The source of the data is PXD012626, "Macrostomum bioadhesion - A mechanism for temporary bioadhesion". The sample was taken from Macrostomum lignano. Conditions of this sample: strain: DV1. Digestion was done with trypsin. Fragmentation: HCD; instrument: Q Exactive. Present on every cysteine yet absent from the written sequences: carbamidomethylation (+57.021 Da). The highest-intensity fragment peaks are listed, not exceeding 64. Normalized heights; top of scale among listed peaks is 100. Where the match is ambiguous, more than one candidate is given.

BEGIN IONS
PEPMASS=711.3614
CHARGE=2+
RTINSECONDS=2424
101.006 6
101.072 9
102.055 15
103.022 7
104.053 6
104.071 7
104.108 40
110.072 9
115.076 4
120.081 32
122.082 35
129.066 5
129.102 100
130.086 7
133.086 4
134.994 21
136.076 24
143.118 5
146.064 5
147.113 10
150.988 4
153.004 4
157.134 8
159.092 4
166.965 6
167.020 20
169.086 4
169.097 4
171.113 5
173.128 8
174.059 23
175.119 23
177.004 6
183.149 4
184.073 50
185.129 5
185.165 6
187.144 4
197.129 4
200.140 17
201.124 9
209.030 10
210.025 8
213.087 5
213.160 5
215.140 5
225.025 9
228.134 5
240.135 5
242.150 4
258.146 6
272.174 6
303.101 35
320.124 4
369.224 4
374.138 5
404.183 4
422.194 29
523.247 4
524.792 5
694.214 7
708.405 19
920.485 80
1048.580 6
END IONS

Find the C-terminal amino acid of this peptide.
It is arginine (R).

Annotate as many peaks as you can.
y1 (175.119), y6 (708.405), y8 (920.485), y9 (1048.580), y9++ (524.792), b1 (174.059), b2 (303.101), b3 (374.138), a1 (146.064), ASV-H2O internal (240.135), ASV internal (258.146), imm(E) (102.055), imm(M) (104.053), imm(Y) (136.076)

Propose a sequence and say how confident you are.
- (+42.01)-MEAKPDLASVYR (confidence 0.99)

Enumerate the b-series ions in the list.
b1, b2 and b3.

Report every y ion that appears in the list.
y1, y6, y8 and y9.

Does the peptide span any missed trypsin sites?
The peptide contains none.

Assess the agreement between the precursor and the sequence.
The deviation from the calculated m/z of 711.3583 is +4.4 ppm.